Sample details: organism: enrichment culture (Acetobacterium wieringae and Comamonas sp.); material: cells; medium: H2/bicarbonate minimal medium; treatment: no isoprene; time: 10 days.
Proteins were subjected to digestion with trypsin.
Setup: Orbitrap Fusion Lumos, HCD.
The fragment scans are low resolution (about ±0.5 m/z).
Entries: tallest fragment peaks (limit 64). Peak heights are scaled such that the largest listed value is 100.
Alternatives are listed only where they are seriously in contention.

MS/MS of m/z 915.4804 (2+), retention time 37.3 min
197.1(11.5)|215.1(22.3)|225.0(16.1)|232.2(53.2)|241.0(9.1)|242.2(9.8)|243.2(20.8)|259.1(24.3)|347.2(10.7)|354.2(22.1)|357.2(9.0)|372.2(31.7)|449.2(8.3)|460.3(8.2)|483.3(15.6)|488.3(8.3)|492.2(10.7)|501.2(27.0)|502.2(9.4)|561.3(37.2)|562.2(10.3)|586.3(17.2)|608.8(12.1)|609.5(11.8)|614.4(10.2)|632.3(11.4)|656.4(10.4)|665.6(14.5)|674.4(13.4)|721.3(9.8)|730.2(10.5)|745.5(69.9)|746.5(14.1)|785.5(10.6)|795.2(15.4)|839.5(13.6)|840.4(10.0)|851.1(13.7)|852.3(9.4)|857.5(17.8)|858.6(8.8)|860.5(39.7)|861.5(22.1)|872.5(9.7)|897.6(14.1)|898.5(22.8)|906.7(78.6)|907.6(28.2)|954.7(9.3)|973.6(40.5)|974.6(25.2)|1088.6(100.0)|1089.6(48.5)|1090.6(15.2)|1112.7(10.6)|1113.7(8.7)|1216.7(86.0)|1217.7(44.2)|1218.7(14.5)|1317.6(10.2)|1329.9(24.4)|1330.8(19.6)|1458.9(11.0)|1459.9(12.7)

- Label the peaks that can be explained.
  {"215.1": "a2 or y2-NH3", "232.2": "y2", "243.2": "b2", "347.2": "y3", "354.2": "b3-H2O", "372.2": "b3", "460.3": "y4", "483.3": "b4-H2O", "501.2": "b4", "502.2": "b4 iso1", "561.3": "y5", "562.2": "y5 iso1", "586.3": "a5", "608.8": "y11++", "614.4": "b5", "656.4": "y6-H2O or y12-H2O++", "665.6": "y12++", "674.4": "y6", "730.2": "y13++", "745.5": "y7", "746.5": "y7 iso1", "839.5": "b7-H2O", "851.1": "y15++", "857.5": "b7", "858.6": "b7 iso1", "860.5": "y8", "861.5": "y8 iso1", "906.7": "p-H2O++", "973.6": "y9", "974.6": "y9 iso1", "1088.6": "y10", "1089.6": "y10 iso1", "1216.7": "y11", "1217.7": "y11 iso1", "1329.9": "y12", "1330.8": "y12 iso1", "1458.9": "y13"}

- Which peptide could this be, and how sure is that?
  1. ELEELKDLDAITLDGR, probability 99%

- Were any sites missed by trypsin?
  Missed sites: 1, after K6.